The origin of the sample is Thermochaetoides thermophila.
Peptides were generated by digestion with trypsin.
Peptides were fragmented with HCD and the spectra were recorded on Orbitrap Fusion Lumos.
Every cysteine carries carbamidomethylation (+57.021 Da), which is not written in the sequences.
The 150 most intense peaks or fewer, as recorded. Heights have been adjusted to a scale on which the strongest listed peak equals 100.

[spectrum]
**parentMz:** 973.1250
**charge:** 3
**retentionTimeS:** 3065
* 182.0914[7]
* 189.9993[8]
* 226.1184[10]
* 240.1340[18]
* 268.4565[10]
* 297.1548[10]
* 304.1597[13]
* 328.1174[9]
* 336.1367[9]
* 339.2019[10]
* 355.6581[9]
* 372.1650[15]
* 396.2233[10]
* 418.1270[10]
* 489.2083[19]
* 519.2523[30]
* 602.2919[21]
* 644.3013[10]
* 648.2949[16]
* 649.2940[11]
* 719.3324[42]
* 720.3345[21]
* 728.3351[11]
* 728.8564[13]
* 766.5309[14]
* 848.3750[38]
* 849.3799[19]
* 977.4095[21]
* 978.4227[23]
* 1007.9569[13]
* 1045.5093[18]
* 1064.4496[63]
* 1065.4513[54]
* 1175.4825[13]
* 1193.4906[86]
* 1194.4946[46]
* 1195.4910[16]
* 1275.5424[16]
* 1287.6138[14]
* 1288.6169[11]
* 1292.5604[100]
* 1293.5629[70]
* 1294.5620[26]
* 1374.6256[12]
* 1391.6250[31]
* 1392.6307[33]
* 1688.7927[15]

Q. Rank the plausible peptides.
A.
* ASSGWLGSLWGQGPAAVVESEEAENTER - 99%

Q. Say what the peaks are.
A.
| m/z | ion |
|---|---|
| 304.1597 | y2+ |
| 519.2523 | y4+ |
| 648.2949 | y5+ |
| 719.3324 | y6+ |
| 848.3750 | y7+ |
| 977.4095 | y8+ |
| 1064.4496 | y9+ |
| 1193.4906 | y10+ |
| 1292.5604 | y11+ |
| 1391.6250 | y12+ |
| 489.2083 | b5+ |
| 602.2919 | b6+ |
| 1045.5093 | b10+ |
| 1287.6138 | b13+ |
| 1175.4825 | y10-H2O+ |
| 1275.5424 | y11-NH3+ |
| 728.3351 | b8-H2O+ |
| 226.1184 | int GPA |
| 240.1340 | int PAA |
| 297.1548 | int GPAA |
| 339.2019 | int PAAV |
| 372.1650 | int WGQ |
| 649.2940 | y5+ M+1 |
| 720.3345 | y6+ M+1 |
| 849.3799 | y7+ M+1 |
| 1065.4513 | y9+ M+1 |
| 1194.4946 | y10+ M+1 |
| 1195.4910 | y10+ M+2 |
| 1288.6169 | b13+ M+1 |
| 1293.5629 | y11+ M+1 |
| 1294.5620 | y11+ M+2 |
| 1392.6307 | y12+ M+1 |

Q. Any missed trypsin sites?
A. No site was missed.

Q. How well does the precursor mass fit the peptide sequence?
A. We calculate m/z 973.1248, so the error is +0.2 ppm.